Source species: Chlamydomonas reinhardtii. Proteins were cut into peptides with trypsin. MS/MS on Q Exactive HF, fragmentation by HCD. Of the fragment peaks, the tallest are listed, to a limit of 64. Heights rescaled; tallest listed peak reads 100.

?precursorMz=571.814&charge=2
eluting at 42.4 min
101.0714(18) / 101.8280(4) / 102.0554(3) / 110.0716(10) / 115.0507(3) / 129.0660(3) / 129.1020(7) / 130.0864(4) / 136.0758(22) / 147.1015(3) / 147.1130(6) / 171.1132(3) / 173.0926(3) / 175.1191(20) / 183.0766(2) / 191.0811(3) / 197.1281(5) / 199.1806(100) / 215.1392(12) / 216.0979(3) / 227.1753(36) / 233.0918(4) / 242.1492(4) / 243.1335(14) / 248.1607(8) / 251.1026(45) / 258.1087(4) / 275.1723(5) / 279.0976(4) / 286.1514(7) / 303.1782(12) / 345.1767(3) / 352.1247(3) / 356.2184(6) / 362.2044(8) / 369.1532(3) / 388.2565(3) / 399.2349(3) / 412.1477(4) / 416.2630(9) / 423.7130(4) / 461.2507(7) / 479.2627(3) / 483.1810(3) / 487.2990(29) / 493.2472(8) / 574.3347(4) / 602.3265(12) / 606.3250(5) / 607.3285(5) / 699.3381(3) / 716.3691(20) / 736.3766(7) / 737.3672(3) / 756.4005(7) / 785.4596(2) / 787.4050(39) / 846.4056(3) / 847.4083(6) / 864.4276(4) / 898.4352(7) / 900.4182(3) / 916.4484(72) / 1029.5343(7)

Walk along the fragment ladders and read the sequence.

Since the precursor at m/z 571.814 has charge 2+, its neutral mass is 1141.613 Da.

From the C-terminus, the y series, with water plus one proton (19.018) as its origin:
y1 175.1191: +156.1013 = R
y2 303.1782: +128.0591 = Q
y3 416.2630: +113.0848 = L/I
y4 487.2990: +71.0360 = A
y5 602.3265: +115.0275 = D
y6 716.3691: +114.0426 = N
y7 787.4050: +71.0359 = A
y8 916.4484: +129.0434 = E
y9 1029.5343: +113.0859 = L/I
What remains between the final y ion and the whole peptide (MH+)? 113.09 = L/I

We read the b series from the N-terminus, starting from a proton (1.007):
b2 227.1753: +226.1680 = possibly L/I + L/I
b3 356.2184: +129.0431 = E

Assigned peptide LLEANDALQR, theoretical mass 1141.609 Da. Note that the steps do not separate L from I.

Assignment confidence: 99%
What each peak is:
101.0714	imm. Q
102.0554	imm. E
175.1191	y1
199.1806	a2
215.1392	LE-CO internal
227.1753	b2
242.1492	LQ internal
243.1335	LE internal
286.1514	y2-NH3
303.1782	y2
356.2184	b3
399.2349	y3-NH3
416.2630	y3
487.2990	y4
602.3265	y5
699.3381	y6-NH3
716.3691	y6
787.4050	y7
898.4352	y8-H2O
916.4484	y8
1029.5343	y9